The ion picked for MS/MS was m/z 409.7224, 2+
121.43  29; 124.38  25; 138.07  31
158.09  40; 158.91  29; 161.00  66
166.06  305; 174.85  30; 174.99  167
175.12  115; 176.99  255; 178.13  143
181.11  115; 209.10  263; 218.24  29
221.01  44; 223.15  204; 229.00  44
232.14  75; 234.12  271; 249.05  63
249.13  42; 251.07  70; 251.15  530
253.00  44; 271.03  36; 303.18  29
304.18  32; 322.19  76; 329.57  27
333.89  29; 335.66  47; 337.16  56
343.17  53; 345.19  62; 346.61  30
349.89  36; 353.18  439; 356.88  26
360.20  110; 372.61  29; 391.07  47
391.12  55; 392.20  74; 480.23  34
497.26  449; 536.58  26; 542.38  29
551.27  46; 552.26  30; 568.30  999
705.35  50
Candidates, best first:
- LHAHQGR - secure, 99%
Modifications: none
Elemental formula: C34H55N15O9
Theoretical neutral mass: 817.4307 Da
Explained intensity: 62%
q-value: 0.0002
Protein's organism: Salpingoeca rosetta
Neutral mass: 817.430 Da
Stretches of unproven order: none
Marked peaks: [(568.30, "y5"), (251.15, "b2"), (497.26, "y4"), (353.18, "y6++"), (209.10, "internal-HA"), (223.15, "a2"), (181.11, "internal-HA-CO"), (175.12, "y1"), (360.20, "y3"), (322.19, "b3"), (232.14, "y2"), (337.16, "internal-AHQ"), (343.17, "y3-NH3"), (705.35, "y6"), (551.27, "y5-NH3"), (249.13, "y4++"), (158.09, "y1-NH3"), (480.23, "y4-NH3"), (304.18, "b3-H2O")]

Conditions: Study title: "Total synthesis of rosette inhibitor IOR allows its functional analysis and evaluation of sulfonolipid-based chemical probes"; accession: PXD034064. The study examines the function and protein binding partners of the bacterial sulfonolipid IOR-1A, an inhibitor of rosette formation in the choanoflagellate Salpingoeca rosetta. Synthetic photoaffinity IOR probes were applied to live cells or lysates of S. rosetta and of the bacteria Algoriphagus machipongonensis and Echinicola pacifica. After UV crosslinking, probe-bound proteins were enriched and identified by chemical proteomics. Digestion of the proteins employed trypsin.